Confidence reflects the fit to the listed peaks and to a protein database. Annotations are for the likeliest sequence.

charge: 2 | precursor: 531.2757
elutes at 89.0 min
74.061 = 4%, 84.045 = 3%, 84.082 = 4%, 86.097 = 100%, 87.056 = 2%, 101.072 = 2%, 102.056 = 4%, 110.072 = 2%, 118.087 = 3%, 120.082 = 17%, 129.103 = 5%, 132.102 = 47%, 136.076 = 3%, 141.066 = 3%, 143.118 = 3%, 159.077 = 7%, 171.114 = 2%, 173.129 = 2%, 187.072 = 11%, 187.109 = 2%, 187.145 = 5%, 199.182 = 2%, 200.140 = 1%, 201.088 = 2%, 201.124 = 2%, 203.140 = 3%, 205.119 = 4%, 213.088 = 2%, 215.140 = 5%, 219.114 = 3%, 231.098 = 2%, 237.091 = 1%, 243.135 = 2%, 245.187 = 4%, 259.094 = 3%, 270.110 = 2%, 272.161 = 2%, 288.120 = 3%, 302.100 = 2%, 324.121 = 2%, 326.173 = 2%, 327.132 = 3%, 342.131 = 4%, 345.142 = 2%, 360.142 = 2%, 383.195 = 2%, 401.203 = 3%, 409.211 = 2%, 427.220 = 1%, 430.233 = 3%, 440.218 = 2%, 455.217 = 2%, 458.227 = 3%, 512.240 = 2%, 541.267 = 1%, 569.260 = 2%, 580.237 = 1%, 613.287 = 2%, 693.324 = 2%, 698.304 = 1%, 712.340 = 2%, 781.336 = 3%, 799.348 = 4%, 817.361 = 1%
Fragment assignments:
- immonium T, 74.061
- immonium E-H2O, 84.045
- immonium L/I, 86.097
- immonium E, 102.056
- y1, 132.102
- internal-GI-CO, 143.118
- a2, 159.077
- internal-GI, 171.114
- b2, 187.072
- internal-TI-CO, 187.145
- internal-ET-H2O, 213.088
- internal-TI, 215.140
- internal-ET, 231.098
- internal-IE, 243.135
- y2, 245.187
- internal-EE, 259.094
- b3-H2O, 270.110
- internal-TGI, 272.161
- b3, 288.120
- b4-H2O, 327.132
- internal-EET-H2O, 342.131
- b4, 345.142
- internal-EET, 360.142
- internal-ETGI, 401.203
- a5, 430.233
- b5-H2O, 440.218
- b5, 458.227
- b6-H2O, 569.260
- b7-H2O, 698.304
- b8-H2O, 799.348
- b8, 817.361
Candidate: GETGIEETIL (confidence 0.99)
Chemical formula: C45H76N10O19; Calculated mass: 1060.5288 Da; Mass error: +7.6 ppm; Intensity explained: 73%; Backbone bonds with an ion: 6 of 9; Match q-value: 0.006; Protein's organism: Homo sapiens; Neutral mass: 1060.537 Da; Order taken from the database: G1-E2, E6-T8

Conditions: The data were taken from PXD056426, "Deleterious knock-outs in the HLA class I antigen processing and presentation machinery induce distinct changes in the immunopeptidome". Sample: Homo sapiens. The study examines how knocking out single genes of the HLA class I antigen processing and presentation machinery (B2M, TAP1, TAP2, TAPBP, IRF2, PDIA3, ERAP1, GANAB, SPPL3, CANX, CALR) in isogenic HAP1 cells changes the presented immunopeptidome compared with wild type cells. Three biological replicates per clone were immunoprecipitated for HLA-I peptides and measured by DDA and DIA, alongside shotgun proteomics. Experimental condition: strain: HAP1; material: cultured cells; extract: HLA class I immunopeptides (W6/32 immunoprecipitation). The peptides were analyzed without enzymatic digestion. Fragmentation: HCD; instrument: Q Exactive HF.